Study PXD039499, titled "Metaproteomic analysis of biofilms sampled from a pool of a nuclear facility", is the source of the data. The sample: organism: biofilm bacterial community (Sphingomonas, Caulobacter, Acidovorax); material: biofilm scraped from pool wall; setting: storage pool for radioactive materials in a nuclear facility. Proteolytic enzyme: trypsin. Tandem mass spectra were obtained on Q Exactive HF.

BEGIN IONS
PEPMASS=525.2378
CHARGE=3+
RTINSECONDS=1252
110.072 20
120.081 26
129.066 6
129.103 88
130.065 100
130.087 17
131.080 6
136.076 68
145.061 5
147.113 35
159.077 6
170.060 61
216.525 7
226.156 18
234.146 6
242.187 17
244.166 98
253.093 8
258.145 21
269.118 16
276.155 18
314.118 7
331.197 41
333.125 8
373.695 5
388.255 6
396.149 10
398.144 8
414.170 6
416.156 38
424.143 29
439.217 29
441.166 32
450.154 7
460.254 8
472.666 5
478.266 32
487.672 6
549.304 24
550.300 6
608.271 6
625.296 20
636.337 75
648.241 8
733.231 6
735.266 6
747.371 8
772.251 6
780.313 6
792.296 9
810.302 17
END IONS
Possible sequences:
- YDHYSSGQSAFSPK, probability 0.99
Modifications: none | Chemical formula: C70H96N18O24 | Monoisotopic mass: 1572.6845 Da | Backbone bonds with an ion: 8 of 13 | Order not shown by the fragments: Y1-H3, Y4-G7
Fragment annotation:
immonium H: 110.072
immonium F: 120.081
y1-18: 129.103
y1-17: 130.087
SA-28 internal: 131.080
immonium Y: 136.076
SG internal: 145.061
y1: 147.113
SA internal: 159.077
y2-18: 226.156
y2: 244.166
DH internal: 253.093
y3: 331.197
y7-18^2: 373.695
b3-18: 398.144
b3: 416.156
y4-18: 460.254
y4: 478.266
y5: 549.304
y6: 636.337
b5-18: 648.241
b6-18: 735.266
y7-17: 747.371
b7-18: 792.296
b7: 810.302